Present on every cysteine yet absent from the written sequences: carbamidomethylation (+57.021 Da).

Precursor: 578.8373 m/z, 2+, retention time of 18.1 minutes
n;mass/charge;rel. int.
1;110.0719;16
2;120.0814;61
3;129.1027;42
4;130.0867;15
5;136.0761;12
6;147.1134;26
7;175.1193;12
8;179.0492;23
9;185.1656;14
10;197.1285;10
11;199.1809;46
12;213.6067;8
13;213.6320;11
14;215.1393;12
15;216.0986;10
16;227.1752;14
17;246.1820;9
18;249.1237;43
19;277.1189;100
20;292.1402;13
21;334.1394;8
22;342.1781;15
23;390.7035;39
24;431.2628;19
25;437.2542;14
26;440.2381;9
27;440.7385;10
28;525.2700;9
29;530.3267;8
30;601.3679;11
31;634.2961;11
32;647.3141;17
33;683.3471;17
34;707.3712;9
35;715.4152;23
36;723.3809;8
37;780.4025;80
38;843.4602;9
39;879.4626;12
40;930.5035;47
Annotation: 129.1027 y1-H2O; 130.0867 y1-NH3; 147.1134 y1; 199.1809 a2; 227.1752 b2; 246.1820 y2; 342.1781 NAVG internal; 431.2628 y4; 530.3267 y5; 601.3679 y6; 715.4152 y7; 930.5035 y9
Putative peptide: LLSQNAVGQVK
Match confidence: 99%
Could also be: n/a
Modifications: none
Formula: C50H89N15O16
Mass error: -1.0 ppm
Cleavages seen: 7 of 10
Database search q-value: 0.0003
Residues whose order the peaks leave open: S3-Q4, G8-Q9

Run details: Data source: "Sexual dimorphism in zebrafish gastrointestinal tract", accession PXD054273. Organism: Danio rerio. Conditions of this sample: material: gastrointestinal tract. Protease for the digest: trypsin. MS/MS on Q Exactive HF, fragmentation by HCD.